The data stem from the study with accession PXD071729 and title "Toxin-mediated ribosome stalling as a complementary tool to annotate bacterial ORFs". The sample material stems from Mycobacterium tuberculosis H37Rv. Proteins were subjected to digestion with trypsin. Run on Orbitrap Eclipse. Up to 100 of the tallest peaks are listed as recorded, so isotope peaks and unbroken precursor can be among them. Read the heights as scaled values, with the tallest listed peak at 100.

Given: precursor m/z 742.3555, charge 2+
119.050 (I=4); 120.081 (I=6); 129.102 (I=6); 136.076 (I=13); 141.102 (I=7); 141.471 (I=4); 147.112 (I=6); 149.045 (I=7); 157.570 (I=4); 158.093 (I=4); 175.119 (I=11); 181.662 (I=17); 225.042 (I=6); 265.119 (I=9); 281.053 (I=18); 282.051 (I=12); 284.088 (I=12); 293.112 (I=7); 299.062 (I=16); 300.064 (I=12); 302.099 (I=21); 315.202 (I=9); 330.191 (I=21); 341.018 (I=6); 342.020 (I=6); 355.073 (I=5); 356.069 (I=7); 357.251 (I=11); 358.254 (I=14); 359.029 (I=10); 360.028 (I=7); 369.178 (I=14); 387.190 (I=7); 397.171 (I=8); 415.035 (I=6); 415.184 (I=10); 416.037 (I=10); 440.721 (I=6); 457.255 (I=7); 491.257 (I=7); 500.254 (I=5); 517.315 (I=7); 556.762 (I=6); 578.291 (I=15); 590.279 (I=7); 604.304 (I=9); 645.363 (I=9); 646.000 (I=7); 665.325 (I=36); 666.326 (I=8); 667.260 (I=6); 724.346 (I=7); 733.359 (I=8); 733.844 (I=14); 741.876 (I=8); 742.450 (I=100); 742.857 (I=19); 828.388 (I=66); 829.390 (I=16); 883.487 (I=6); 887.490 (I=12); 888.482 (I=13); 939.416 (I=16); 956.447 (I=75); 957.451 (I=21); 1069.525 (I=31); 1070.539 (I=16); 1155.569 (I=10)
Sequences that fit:
* EGDLLQYSSGTTGR, high
Elemental formula: C61H98N18O25 | Share of listed intensity explained: 43% | Backbone bonds with an ion: 8 of 13 | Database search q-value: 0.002 | From protein: Probable fatty-acid-CoA ligase FadD4 (Fatty-acid-CoA synthetase) (Fatty-acid-CoA synthase) (fadD4, P96396) | Position in protein: 185-198 | Precursor neutral mass: 1482.696 Da
Ion assignments: 136.076 -> immonium Y, 158.093 -> y_1-NH3, 175.119 -> y_1, 284.088 -> b_3-H2O, 302.099 -> b_3, 387.190 -> a_4, 397.171 -> b_4-H2O, 415.184 -> b_4, 491.257 -> y_5, 578.291 -> y_6, 665.325 -> y_7, 666.326 -> y_7 13C, 733.359 -> parent-H2O++, 733.844 -> parent-NH3++, 828.388 -> y_8, 829.390 -> y_8 13C, 939.416 -> y_9-NH3, 956.447 -> y_9, 957.451 -> y_9 13C, 1069.525 -> y_10